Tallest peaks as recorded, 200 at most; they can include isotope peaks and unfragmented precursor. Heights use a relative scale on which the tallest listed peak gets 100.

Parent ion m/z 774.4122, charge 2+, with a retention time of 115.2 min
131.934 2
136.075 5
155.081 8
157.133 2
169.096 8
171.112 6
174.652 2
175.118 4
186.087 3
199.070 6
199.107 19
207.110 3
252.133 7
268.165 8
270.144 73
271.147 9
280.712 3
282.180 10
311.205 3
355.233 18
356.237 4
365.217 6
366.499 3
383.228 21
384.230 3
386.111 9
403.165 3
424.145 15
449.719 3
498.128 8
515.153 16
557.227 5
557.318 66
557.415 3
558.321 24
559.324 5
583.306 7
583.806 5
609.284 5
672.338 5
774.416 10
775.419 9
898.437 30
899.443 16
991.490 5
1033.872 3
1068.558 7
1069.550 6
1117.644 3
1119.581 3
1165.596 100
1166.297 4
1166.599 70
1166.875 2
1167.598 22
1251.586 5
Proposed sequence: TPALPGLPEDPWVR, 0.99
PTMs: none; Calculated mass: 1546.8144 Da; Error: -2.9 ppm; Bonds covered: 8 of 13; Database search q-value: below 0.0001; Species: Homo sapiens; Measured neutral mass: 1546.810 Da; Residues whose order the peaks leave open: T1-P2, G6-L7, P8-E9, P11-V13
Fragment ions: 1165.596 y10, 270.144 b3, 1166.599 y10+i, 557.318 y4, 898.437 y7, 558.321 y4+i, 1167.598 y10+2i, 383.228 b4, 199.107 b2, 355.233 a4, 899.443 y7+i, 774.416 precursor(2+), 282.180 int. PAL, 271.147 b3+i, 155.081 int. PG, 268.165 int. LPG, 169.096 int. PA, 1068.558 y9, 252.133 b3-H2O, 583.306 y10(2+), 365.217 b4-H2O, 171.112 a2, 672.338 y5, 609.284 int. PGLPED, 559.324 y4+2i, 583.806 y10(2+)+i, 991.490 b10, 356.237 a4+i, 175.118 y1, 384.230 b4+i, 449.719 y7(2+)

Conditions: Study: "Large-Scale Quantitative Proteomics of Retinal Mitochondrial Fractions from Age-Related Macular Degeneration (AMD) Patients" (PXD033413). The sample derives from Homo sapiens. Experimental condition: material: retinal pigment epithelium, organelle-enriched fraction; clinical group: early AMD (Minnesota Grading System stage 2). The enzyme used for digestion was trypsin. MS used: Orbitrap Fusion Lumos.